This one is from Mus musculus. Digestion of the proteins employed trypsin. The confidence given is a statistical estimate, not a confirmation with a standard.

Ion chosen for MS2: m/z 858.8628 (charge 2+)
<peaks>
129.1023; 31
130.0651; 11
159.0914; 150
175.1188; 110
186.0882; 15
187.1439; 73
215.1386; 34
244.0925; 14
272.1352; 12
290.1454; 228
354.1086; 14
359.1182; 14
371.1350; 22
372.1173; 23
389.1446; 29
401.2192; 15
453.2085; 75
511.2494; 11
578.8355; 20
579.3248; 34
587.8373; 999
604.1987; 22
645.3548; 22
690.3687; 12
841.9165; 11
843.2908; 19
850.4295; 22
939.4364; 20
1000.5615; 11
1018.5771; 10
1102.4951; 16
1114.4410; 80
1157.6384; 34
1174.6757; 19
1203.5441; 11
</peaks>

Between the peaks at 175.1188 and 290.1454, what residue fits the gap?
The gap is 115.0266, which matches aspartate (D), residue mass 115.0269.

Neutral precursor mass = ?
1715.711 Da, where the mass equals 2 times (m/z − 1.00728).

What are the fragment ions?
  290.1454 y2
  159.0914 imm W
  175.1188 y1
  1114.4410 y9
  453.2085 y3
  187.1439 a2
  215.1386 b2
  389.1446 int. WSD
  604.1987 y4
  371.1350 int. WSD-H2O
  843.2908 y6-H2O
  401.2192 b3
  272.1352 y2-H2O
  511.2494 int. PGVQE

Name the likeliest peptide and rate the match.
TLWSDPGVQEC[Trioxidation]YDR
How sure: probable

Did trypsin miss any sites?
None were missed.

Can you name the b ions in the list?
b2 and b3.